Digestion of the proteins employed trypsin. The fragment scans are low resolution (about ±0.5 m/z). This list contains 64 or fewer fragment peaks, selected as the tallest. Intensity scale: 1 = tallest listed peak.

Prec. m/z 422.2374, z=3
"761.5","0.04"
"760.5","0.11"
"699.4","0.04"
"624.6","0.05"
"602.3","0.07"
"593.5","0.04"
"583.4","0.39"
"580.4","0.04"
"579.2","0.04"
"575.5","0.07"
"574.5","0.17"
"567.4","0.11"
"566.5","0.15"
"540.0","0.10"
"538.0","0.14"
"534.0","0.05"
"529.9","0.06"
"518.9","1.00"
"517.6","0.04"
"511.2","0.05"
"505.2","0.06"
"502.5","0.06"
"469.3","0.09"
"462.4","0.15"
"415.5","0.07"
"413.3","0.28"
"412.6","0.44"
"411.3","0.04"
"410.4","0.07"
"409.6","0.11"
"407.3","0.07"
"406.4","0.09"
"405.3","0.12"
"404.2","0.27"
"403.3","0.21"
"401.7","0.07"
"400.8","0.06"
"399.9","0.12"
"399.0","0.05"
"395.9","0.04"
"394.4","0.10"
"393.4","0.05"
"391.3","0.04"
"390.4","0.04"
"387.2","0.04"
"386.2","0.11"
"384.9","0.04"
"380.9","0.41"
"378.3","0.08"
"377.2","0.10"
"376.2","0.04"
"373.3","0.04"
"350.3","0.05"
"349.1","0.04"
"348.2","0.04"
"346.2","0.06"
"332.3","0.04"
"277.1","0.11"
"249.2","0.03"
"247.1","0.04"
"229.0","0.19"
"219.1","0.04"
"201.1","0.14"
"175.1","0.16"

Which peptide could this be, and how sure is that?
- VEIM[Dioxidation]PPPPKPK (0.90)

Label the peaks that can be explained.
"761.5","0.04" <y7 isotope>
"760.5","0.11" <y7>
"699.4","0.04" <b6>
"624.6","0.05" <?>
"602.3","0.07" <b5>
"593.5","0.04" <?>
"583.4","0.39" <y10(2+)>
"580.4","0.04" <?>
"579.2","0.04" <?>
"575.5","0.07" <?>
"574.5","0.17" <y10-H2O(2+)>
"567.4","0.11" <?>
"566.5","0.15" <y5>
"540.0","0.10" <?>
"538.0","0.14" <?>
"534.0","0.05" <?>
"529.9","0.06" <?>
"518.9","1.00" <y9(2+)>
"517.6","0.04" <?>
"511.2","0.05" <?>
"505.2","0.06" <b4>
"502.5","0.06" <?>
"469.3","0.09" <y4>
"462.4","0.15" <y8(2+)>
"415.5","0.07" <?>
"413.3","0.28" <?>
"412.6","0.44" <?>
"411.3","0.04" <?>
"410.4","0.07" <?>
"409.6","0.11" <?>
"407.3","0.07" <?>
"406.4","0.09" <?>
"405.3","0.12" <?>
"404.2","0.27" <?>
"403.3","0.21" <?>
"401.7","0.07" <?>
"400.8","0.06" <?>
"399.9","0.12" <?>
"399.0","0.05" <?>
"395.9","0.04" <?>
"394.4","0.10" <?>
"393.4","0.05" <?>
"391.3","0.04" <?>
"390.4","0.04" <?>
"387.2","0.04" <?>
"386.2","0.11" <?>
"384.9","0.04" <?>
"380.9","0.41" <y7(2+)>
"378.3","0.08" <?>
"377.2","0.10" <?>
"376.2","0.04" <?>
"373.3","0.04" <?>
"350.3","0.05" <?>
"349.1","0.04" <?>
"348.2","0.04" <?>
"346.2","0.06" <?>
"332.3","0.04" <y6(2+)>
"277.1","0.11" <?>
"249.2","0.03" <?>
"247.1","0.04" <?>
"229.0","0.19" <b2>
"219.1","0.04" <?>
"201.1","0.14" <a2>
"175.1","0.16" <?>

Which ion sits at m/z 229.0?
m/z 229.0 = b2; the first 2 residues (VE), charge 1+.

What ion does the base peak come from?
mz=518.9; ion=y9(2+); description=the last 9 residues (IMPPPPKPK), charge 2+